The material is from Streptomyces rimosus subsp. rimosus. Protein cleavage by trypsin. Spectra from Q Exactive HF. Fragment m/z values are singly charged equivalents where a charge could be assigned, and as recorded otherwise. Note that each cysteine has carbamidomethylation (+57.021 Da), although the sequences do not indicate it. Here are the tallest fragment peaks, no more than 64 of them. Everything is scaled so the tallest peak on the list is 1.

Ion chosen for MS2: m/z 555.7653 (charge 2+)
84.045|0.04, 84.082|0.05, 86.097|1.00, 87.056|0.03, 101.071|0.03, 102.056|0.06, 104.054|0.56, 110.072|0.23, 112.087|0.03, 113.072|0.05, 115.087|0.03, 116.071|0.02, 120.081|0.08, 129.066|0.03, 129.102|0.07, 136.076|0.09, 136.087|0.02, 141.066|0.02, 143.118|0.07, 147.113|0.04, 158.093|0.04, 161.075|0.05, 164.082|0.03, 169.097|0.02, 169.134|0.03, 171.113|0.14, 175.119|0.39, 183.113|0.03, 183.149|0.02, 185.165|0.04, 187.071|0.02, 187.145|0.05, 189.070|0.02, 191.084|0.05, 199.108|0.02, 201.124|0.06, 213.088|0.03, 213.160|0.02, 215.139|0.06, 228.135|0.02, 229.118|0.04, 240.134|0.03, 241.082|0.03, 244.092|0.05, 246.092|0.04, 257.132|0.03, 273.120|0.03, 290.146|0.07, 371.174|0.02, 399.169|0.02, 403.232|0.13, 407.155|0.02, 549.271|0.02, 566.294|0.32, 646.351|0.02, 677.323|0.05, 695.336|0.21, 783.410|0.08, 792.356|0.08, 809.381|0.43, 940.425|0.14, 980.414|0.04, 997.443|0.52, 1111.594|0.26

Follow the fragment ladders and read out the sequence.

The precursor appears at m/z 555.7653 with charge 2+; its neutral mass is 1109.516 Da.

y series | from C-terminus | start H2O + H+ (19.018):
y1 175.119: +156.101 = R
y2 290.146: +115.027 = D
y3 403.232: +113.086 = L/I
y4 566.294: +163.062 = Y
y5 695.336: +129.042 = E
y6 809.381: +114.045 = N
y7 940.425: +131.044 = M
y8 997.443: +57.018 = G
Going from the last y ion to the whole peptide (MH+): 113.08 = L/I

Matched to LGMNEYLDR, 1109.518 Da calc. The mass differences alone cannot distinguish L from I.

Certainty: 99%
Fragment ions: 84.045 is imm(E-H2O), 86.097 is imm(L/I), 87.056 is imm(N), 102.056 is imm(E), 104.054 is imm(M), 112.087 is imm(R-NH3), 136.076 is imm(Y), 143.118 is a2, 158.093 is y1-NH3, 161.075 is internal GM-CO, 171.113 is b2, 175.119 is y1, 189.070 is internal GM, 201.124 is internal LD-CO, 229.118 is internal LD, 244.092 is internal NE, 246.092 is internal MN, 273.120 is y2-NH3, 290.146 is y2, 399.169 is b4-NH3, 403.232 is y3, 407.155 is internal NEY, 549.271 is y4-NH3, 566.294 is y4, 677.323 is y5-H2O, 695.336 is y5, 792.356 is y6-NH3, 809.381 is y6, 940.425 is y7, 980.414 is y8-NH3, 997.443 is y8